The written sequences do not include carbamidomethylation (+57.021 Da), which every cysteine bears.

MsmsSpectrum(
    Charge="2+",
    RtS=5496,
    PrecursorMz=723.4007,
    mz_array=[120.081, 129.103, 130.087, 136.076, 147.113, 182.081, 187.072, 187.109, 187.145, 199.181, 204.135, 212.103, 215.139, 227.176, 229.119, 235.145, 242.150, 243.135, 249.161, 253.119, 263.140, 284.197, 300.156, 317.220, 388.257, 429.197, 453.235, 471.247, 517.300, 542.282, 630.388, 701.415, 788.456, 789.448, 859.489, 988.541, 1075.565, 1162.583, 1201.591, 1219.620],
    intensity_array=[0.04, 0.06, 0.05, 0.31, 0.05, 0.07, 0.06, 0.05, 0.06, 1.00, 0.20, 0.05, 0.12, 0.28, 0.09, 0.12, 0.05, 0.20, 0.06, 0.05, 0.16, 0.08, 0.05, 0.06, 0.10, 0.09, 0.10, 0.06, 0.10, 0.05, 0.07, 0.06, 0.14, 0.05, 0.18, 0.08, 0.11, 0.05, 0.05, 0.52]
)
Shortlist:
* LIGSSEASAIEAIGK - almost certain
PTMs: none | Monoisotopic mass: 1444.7773 Da | Error: +6.6 ppm | Intensity explained: 69% | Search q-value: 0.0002 | Taxon: Nematostella vectensis | Residues whose order the peaks leave open: none
Assigned peaks:
| m/z | ion |
|---|---|
| 199.181 | a2 |
| 1219.620 | y13 |
| 227.176 | b2 |
| 204.135 | y2 |
| 243.135 | internal-IE |
| 859.489 | y9 |
| 788.456 | y8 |
| 215.139 | internal-IE-CO |
| 1075.565 | y11 |
| 388.257 | y4 |
| 517.300 | y5 |
| 284.197 | b3 |
| 988.541 | y10 |
| 630.388 | y6 |
| 701.415 | y7 |
| 317.220 | y3 |
| 129.103 | y1-H2O |
| 187.109 | y2-NH3 |
| 130.087 | y1-NH3 |
| 242.150 | internal-AIG |
| 147.113 | y1 |

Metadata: The biological source of the sample is Nematostella vectensis. Three female polyps per tube frozen in liquid nitrogen, lysed in 8 M urea/400 mM ammonium bicarbonate, centrifuged, BCA assay; 10 µg protein analysed by LC-MS/MS on Q Exactive Plus, label-free quantification, technical triplicates. The sample: material: whole polyps (3 females pooled); strain: North Carolina population; treatment: control (20 °C, normal conditions). Proteolysis was carried out with trypsin. The fragmentation method was HCD.